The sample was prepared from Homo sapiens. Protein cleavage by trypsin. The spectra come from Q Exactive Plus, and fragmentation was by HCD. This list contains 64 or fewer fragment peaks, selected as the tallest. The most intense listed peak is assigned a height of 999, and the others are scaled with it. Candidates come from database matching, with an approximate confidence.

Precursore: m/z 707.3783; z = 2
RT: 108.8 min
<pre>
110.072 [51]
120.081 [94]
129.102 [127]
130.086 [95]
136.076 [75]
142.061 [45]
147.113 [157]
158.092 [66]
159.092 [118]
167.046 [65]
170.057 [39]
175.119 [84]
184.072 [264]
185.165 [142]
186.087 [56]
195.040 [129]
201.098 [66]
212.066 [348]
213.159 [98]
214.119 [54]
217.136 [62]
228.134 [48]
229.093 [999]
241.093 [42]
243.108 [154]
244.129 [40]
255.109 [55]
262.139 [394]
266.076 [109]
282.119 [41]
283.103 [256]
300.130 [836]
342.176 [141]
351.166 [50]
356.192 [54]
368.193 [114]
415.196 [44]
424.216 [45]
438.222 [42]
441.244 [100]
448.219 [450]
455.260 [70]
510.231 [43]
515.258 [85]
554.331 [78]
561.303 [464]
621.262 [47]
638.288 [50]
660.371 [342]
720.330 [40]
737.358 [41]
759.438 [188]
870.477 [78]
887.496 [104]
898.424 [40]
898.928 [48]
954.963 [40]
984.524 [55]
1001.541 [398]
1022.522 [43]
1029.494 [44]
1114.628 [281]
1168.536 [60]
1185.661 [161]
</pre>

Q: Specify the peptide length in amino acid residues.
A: 12 amino acid residues.

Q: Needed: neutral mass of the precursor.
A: 1412.742 Da, from (m/z − 1.00728) × 2.

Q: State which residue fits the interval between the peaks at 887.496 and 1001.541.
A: Difference 114.045, in line with asparagine (N) (residue mass 114.043).

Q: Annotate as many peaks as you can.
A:
| m/z | ion |
|---|---|
| 147.113 | y1 |
| 262.139 | y2 |
| 448.219 | y3 |
| 561.303 | y4 |
| 660.371 | y5 |
| 759.438 | y6 |
| 887.496 | y7 |
| 1001.541 | y8 |
| 1114.628 | y9 |
| 1185.661 | y10 |
| 229.093 | b2 |
| 300.130 | b3 |
| 129.102 | y1-H2O |
| 130.086 | y1-NH3 |
| 244.129 | y2-H2O |
| 870.477 | y7-NH3 |
| 212.066 | b2-NH3 |
| 282.119 | b3-H2O |
| 283.103 | b3-NH3 |
| 510.231 | b5-NH3 |
| 638.288 | b6-NH3 |
| 737.358 | b7-NH3 |
| 201.098 | a2 |
| 158.092 | int(NA-CO) |
| 185.165 | int(VL-CO) |
| 186.087 | int(NA) |
| 213.159 | int(VL) |
| 228.134 | int(LN) |
| 243.108 | int(NQ) |
| 342.176 | int(NQV) |
| 356.192 | int(LNQ) |
| 415.196 | int(LWD) |
| 441.244 | int(NQVV) |
| 455.260 | int(LNQV) |
| 159.092 | imm(W) |

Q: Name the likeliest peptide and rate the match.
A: NNALNQVVLWDK
Probability: 99%
Lower-ranked matches: none

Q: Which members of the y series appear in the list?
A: y1, y2, y3, y4, y5, y6, y7, y8, y9 and y10.

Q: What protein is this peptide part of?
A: Signal peptidase complex subunit 3 (SPCS3, P61009), residues 97 to 108.